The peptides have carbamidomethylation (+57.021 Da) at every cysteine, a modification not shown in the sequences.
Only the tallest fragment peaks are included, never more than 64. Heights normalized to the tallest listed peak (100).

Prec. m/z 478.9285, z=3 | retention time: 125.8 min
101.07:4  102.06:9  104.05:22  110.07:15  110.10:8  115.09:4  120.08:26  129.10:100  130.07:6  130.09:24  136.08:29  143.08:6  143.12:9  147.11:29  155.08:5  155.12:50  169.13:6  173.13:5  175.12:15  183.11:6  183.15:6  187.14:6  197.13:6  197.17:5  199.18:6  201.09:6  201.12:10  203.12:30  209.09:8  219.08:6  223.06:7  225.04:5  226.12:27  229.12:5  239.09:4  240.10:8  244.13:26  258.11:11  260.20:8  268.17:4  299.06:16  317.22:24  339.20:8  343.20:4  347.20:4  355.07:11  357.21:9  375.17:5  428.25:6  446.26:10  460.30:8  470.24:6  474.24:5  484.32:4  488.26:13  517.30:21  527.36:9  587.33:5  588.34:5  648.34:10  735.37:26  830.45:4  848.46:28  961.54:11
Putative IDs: {"VMDKILSMAEGIK": "confident"}
Formula: C62H111N15O19S2; Explained intensity: 51%; Protein: CDKN2A-interacting protein (CDKN2AIP, Q9NXV6); Taxon: Homo sapiens; Order not shown by the fragments: V1-K4
Peak labels:
101.07:4[unassigned]  102.06:9[immonium E]  104.05:22[immonium M]  110.07:15[unassigned]  110.10:8[unassigned]  115.09:4[unassigned]  120.08:26[unassigned]  129.10:100[y1-H2O]  130.07:6[unassigned]  130.09:24[y1-NH3]  136.08:29[unassigned]  143.08:6[unassigned]  143.12:9[unassigned]  147.11:29[y1]  155.08:5[unassigned]  155.12:50[unassigned]  169.13:6[unassigned]  173.13:5[unassigned]  175.12:15[unassigned]  183.11:6[unassigned]  183.15:6[unassigned]  187.14:6[unassigned]  197.13:6[unassigned]  197.17:5[unassigned]  199.18:6[unassigned]  201.09:6[unassigned]  201.12:10[unassigned]  203.12:30[a2]  209.09:8[unassigned]  219.08:6[unassigned]  223.06:7[unassigned]  225.04:5[unassigned]  226.12:27[unassigned]  229.12:5[unassigned]  239.09:4[unassigned]  240.10:8[AEG-H2O internal]  244.13:26[unassigned]  258.11:11[AEG internal]  260.20:8[y2]  268.17:4[unassigned]  299.06:16[unassigned]  317.22:24[y3]  339.20:8[unassigned]  343.20:4[unassigned]  347.20:4[unassigned]  355.07:11[unassigned]  357.21:9[DKI internal]  375.17:5[MDK internal]  428.25:6[y4-H2O]  446.26:10[y4]  460.30:8[unassigned]  470.24:6[unassigned]  474.24:5[b4]  484.32:4[unassigned]  488.26:13[MDKI internal]  517.30:21[y5]  527.36:9[unassigned]  587.33:5[b5]  588.34:5[unassigned]  648.34:10[y6]  735.37:26[y7]  830.45:4[y8-H2O]  848.46:28[y8]  961.54:11[y9]

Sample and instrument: Biological source: Homo sapiens. Experimental condition: material: peripheral blood mononuclear cells; treatment: untreated control; extract: nuclear proteins; method: Q Exactive LC-MS/MS. Proteolysis: trypsin. Fragmentation = HCD.